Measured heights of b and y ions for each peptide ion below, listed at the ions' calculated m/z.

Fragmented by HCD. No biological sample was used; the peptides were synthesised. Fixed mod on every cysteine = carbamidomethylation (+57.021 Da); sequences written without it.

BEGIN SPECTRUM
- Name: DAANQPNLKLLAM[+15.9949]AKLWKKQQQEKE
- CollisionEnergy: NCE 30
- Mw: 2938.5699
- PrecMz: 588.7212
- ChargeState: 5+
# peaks
148.060 = 55 y1
187.071 = 74 b2
258.108 = 14 b3
276.155 = 9 y2
372.151 = 4 b4
459.238 = 3 y7^2
564.303 = 5 y13^3
587.982 = 8 y14^3
589.830 = 26 b11^2
616.325 = 6 y9^2
625.677 = 6 y15^3
663.371 = 20 y16^3
672.867 = 6 y10^2
706.070 = 6 y17^3
781.779 = 6 y19^3
814.130 = 100 y20^3
881.469 = 10 y14^2
938.011 = 7 y15^2
994.554 = 8 y16^2
END SPECTRUM

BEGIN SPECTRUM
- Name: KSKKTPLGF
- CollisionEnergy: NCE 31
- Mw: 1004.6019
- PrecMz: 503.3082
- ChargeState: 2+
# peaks
166.086 = 42 y1
216.134 = 13 b2
223.108 = 44 y2
336.192 = 6 y3
344.229 = 12 b3
392.258 = 36 b7^2
420.769 = 19 b8^2
433.245 = 50 y4
472.324 = 12 b4
534.292 = 19 y5
573.372 = 17 b5
662.387 = 22 y6
783.509 = 16 b7
790.482 = 32 y7
840.530 = 9 b8
877.514 = 100 y8
END SPECTRUM

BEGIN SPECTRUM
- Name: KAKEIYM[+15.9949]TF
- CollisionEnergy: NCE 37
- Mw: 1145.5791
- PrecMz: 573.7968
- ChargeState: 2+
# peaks
166.086 = 100 y1
200.139 = 22 b2
267.134 = 88 y2
328.234 = 16 b3
367.216 = 4 b6^2
414.169 = 6 y3
440.733 = 3 b7^2
457.277 = 14 b4
474.231 = 2 y7^2
570.361 = 28 b5
577.233 = 2 y4
733.424 = 27 b6
880.460 = 9 b7
947.454 = 2 y7
981.507 = 3 b8
1018.491 = 2 y8
END SPECTRUM

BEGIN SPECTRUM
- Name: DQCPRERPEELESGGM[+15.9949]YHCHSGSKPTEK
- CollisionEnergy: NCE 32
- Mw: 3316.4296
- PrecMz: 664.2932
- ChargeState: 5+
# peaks
147.113 = 39 y1
237.632 = 17 y4^2
244.093 = 15 b2
276.155 = 6 y2
377.203 = 8 y3
417.222 = 34 y8^2
433.191 = 6 b10^3
471.714 = 9 b7^2
474.256 = 75 y4
477.554 = 10 y12^3
513.900 = 7 b12^3
545.573 = 11 y14^3
564.580 = 7 y15^3
565.767 = 19 y10^2
584.762 = 10 b9^2
593.591 = 15 y16^3
634.296 = 44 y11^2
649.283 = 100 b10^2
705.825 = 79 b11^2
715.828 = 34 y12^2
746.404 = 31 y7
770.346 = 86 b12^2
783.321 = 11 b19^3
789.345 = 21 y13^2
813.862 = 15 b13^2
817.856 = 13 y14^2
833.436 = 18 y8
842.373 = 16 b14^2
846.367 = 20 y15^2
870.884 = 56 b15^2
889.883 = 23 y16^2
944.402 = 19 b16^2
948.734 = 12 b24^3
END SPECTRUM

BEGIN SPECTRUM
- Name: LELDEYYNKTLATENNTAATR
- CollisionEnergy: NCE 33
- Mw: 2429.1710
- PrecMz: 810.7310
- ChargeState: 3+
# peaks
175.119 = 16 y1
243.134 = 100 b2
276.167 = 9 y2
347.204 = 13 y3
356.218 = 6 b3
418.241 = 22 y4
471.245 = 8 b4
489.236 = 3 y9^2
519.289 = 19 y5
600.288 = 4 b5
633.331 = 19 y6
635.304 = 2 b10^2
695.868 = 8 y13^2
747.374 = 49 y7
752.889 = 6 y14^2
763.351 = 5 b6
834.421 = 6 y15^2
876.417 = 30 y8
899.431 = 2 b15^2
915.953 = 4 y16^2
926.414 = 6 b7
977.465 = 43 y9
980.474 = 5 y17^2
1037.987 = 9 y18^2
1048.502 = 53 y10
1094.529 = 13 y19^2
1161.586 = 29 y11
1262.634 = 30 y12
1269.600 = 5 b10
1390.729 = 7 y13
1504.771 = 6 y14
END SPECTRUM

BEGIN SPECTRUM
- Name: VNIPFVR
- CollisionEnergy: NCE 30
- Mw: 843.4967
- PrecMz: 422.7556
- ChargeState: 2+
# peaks
175.119 = 10 y1
214.119 = 67 b2
259.658 = 9 y4^2
274.187 = 2 y2
316.200 = 1 y5^2
327.203 = 2 b3
421.256 = 9 y3
518.309 = 100 y4
631.393 = 18 y5
745.436 = 13 y6
END SPECTRUM

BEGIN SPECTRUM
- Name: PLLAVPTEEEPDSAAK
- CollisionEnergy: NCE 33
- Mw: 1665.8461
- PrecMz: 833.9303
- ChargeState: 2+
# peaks
147.113 = 3 y1
211.144 = 62 b2
218.150 = 2 y2
289.187 = 2 y3
324.228 = 64 b3
376.219 = 10 y4
395.265 = 100 b4
491.246 = 1 y5
494.334 = 18 b5
587.267 = 7 y11^2
588.299 = 44 y6
591.386 = 1 b6
636.801 = 1 y12^2
717.341 = 6 y7
846.384 = 5 y8
975.427 = 3 y9
1076.474 = 4 y10
1079.562 = 1 b10
1173.527 = 72 y11
1272.595 = 8 y12
1343.633 = 5 y13
1456.717 = 3 y14
END SPECTRUM

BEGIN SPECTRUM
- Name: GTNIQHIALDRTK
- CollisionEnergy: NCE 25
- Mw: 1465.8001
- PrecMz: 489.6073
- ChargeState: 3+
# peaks
147.113 = 1 y1
159.076 = 18 b2
273.119 = 5 b3
316.690 = 2 y5^2
352.208 = 1 y6^2
386.203 = 1 b4
404.262 = 2 y3
408.751 = 1 y7^2
477.280 = 9 y8^2
519.289 = 2 y4
541.309 = 22 y9^2
597.851 = 29 y10^2
632.373 = 7 y5
654.873 = 100 y11^2
703.410 = 12 y6
816.494 = 4 y7
END SPECTRUM